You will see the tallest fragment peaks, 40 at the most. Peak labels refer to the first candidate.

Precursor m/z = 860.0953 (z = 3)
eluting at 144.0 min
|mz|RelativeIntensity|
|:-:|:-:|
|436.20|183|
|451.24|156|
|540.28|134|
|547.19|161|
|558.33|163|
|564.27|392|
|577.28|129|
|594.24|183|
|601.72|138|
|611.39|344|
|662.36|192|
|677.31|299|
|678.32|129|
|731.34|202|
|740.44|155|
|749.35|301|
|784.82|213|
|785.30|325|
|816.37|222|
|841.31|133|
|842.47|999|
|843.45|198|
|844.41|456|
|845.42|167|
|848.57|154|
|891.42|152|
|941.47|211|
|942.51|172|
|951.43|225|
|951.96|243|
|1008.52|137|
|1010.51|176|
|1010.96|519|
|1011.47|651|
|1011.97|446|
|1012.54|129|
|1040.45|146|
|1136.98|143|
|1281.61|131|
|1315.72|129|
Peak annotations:
451.24  y1
611.39  y2
740.44  y3
785.30  y10^2
841.31  y11^2
1011.47  y14^2
558.33  b5
1010.51  b9
540.28  b5-18
Top hit: EDLSLPELLDEEDVLQEC(cam)K(tmtpro) (confidence 90%)
Modifications: carbamidomethylation on C18 and a TMTpro tag on K19
Chemical formula: C104[13C]7H181N23[15N]2O42S
Precursor error: -2.0 ppm
Backbone bonds with an ion: 6 of 18
Protein's organism: Homo sapiens
Precursor neutral mass: 2577.264 Da
Order not shown by the fragments: E1-L5, P6-L8, D10-Q16

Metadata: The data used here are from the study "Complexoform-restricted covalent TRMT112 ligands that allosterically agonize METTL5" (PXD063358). The sample material stems from Homo sapiens. Chemical proteomic (activity-based protein profiling) study of bicyclopyrrolidine acrylamide stereoprobes to find proteins they engage stereoselectively in human cancer cells, leading to a TRMT112 ligand that acts only in the METTL5 complex. These runs are fractions of one TMT multiplex from protein-directed ABPP in Ramos cells pretreated with non-alkyne competitors or DMSO and then with stereomatched alkyne probes. Sample conditions: strain: Ramos; material: cells; extract: streptavidin enrichment of probe-labelled proteins (protein-directed ABPP); method: TMT multiplex, MS3, Orbitrap; multiplexed conditions: DMSO or competitors FWG-1A, FWG-1B, FWG-2A, FWG-2B (50 µM, 3 h) followed by alkyne probes FWG-3A, FWG-3B, FWG-4A, FWG-4B (10 µM, 1 h); fraction: 03. Digestion of the proteins employed trypsin. Fragmentation technique: CID. Low-resolution MS/MS; allow 0.5 m/z on fragment masses.